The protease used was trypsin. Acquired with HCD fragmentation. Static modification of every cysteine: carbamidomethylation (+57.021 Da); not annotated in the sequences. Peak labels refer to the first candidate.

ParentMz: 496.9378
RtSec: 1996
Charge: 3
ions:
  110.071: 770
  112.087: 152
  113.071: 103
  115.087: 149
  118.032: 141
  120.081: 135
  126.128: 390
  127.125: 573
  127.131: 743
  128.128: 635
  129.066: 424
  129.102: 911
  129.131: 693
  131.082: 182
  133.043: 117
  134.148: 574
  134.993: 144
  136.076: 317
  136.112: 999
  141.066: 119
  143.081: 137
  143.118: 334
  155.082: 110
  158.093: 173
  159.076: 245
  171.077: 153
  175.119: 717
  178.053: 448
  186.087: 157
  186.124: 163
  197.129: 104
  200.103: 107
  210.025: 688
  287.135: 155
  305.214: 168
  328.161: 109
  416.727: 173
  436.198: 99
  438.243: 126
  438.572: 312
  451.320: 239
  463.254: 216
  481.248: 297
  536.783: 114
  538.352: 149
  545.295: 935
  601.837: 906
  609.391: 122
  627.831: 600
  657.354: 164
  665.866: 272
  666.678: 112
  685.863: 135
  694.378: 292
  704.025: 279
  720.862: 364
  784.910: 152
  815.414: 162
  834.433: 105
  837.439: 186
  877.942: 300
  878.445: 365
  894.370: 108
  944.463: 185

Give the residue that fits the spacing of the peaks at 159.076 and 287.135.
A difference of 128.059 is observed; it matches glutamine (Q), residue mass 128.059.

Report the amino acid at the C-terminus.
Arginine, i.e. R.

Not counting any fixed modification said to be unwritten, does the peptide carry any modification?
No modification to report.

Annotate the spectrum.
[(175.119, "y1 +R"), (416.727, "y6²⁺"), (481.248, "y7²⁺ +E"), (545.295, "y8²⁺ +K"), (601.837, "y9²⁺ +I"), (665.866, "y10²⁺ +Q"), (694.378, "y11²⁺ +G"), (463.254, "y11³⁺"), (159.076, "b2 +TG"), (287.135, "b3 +Q"), (657.354, "b6 +IKE"), (158.093, "y1-NH3"), (815.414, "y6-NH3"), (944.463, "y7-NH3"), (536.783, "y8-NH3²⁺"), (685.863, "y11-NH3²⁺"), (141.066, "b2-H2O"), (131.082, "a2"), (112.087, "immonium R-NH3"), (133.043, "immonium C(cam)")]

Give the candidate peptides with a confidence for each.
TGQIKEVERICR [confident, 99%]